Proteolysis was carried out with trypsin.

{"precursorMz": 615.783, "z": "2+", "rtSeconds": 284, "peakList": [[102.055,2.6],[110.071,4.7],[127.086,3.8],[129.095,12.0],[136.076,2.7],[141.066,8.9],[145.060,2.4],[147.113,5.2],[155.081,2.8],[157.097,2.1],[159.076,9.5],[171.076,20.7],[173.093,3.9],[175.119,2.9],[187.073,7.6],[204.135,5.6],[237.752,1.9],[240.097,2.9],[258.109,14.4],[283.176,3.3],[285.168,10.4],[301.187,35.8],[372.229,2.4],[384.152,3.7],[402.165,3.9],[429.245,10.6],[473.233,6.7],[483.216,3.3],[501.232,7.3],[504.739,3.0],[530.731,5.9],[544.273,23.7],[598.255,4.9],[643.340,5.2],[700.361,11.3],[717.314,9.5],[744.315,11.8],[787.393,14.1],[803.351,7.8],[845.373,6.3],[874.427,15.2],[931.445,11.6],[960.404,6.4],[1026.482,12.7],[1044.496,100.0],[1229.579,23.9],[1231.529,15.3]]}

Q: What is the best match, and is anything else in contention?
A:
#1 GEP[+15.9949]GSSGVDGAPGK (prob. 90%)

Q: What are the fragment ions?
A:
ion	m/z
imm(E)	102.06
int(PG-CO)	127.09
int(GS)	145.06
y1	147.11
int(PG)	155.08
int(GV)	157.10
a2	159.08
int(P[+15.9949]G)	171.08
b2	187.07
y2	204.14
int(P[+15.9949]GS-H2O)	240.10
int(P[+15.9949]GS)	258.11
y3-H2O	283.18
y3	301.19
y5	429.25
int(P[+15.9949]GSSGV)	501.23
y6	544.27
y7	643.34
y8	700.36
y9	787.39
y10	874.43
y11	931.45
y12-H2O	1026.48
y12	1044.50